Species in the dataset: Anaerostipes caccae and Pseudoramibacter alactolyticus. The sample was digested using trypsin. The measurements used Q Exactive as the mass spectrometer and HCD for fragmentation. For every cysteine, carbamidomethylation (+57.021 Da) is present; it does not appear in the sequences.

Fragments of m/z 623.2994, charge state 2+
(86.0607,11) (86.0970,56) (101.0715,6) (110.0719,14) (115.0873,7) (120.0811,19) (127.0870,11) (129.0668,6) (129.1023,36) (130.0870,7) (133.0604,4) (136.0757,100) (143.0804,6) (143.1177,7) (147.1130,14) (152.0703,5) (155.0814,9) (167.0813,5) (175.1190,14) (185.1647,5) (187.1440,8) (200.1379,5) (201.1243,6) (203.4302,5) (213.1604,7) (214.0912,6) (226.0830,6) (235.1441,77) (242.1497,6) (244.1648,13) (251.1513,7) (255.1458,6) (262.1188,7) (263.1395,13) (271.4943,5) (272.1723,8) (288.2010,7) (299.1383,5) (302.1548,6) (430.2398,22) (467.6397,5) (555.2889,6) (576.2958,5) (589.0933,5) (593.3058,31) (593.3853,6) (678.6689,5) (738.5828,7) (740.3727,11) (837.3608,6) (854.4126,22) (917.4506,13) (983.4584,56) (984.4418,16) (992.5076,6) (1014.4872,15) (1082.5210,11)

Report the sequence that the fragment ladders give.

Since the precursor at m/z 623.2994 has charge 2+, its neutral mass is 1244.584 Da.

The y-ion series, read from the C-terminus, with a start of 19.018 (water plus a proton):
y1 175.1190: +156.1012 = R
y2 272.1723: +97.0533 = P
y4 430.2398: +158.0675 = a gap that may be A + S, or G + T (this step gives no order)
y5 593.3058: +163.0660 = Y
y6 740.3727: +147.0669 = F
y7 854.4126: +114.0399 = N
y8 983.4584: +129.0458 = E
y9 1082.5210: +99.0626 = V
Between the last y ion and the whole peptide (MH+): 163.07 = Y

From these steps alone: YVENFY[gap 158.0675]PR.

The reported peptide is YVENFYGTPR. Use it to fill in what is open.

- GT: calculated 158.069, observed 158.0675
The whole peptide comes to 1244.583 Da, against 1244.584 measured.

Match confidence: confident, 99%
Fragment annotation:
* 120.08 = imm. F
* 136.08 = imm. Y
* 175.12 = y1
* 235.14 = a2
* 255.15 = y2-NH3
* 262.12 = internal NF
* 263.14 = b2
* 272.17 = y2
* 430.24 = y4
* 593.31 = y5
* 740.37 = y6
* 854.41 = y7
* 983.46 = y8
* 1082.52 = y9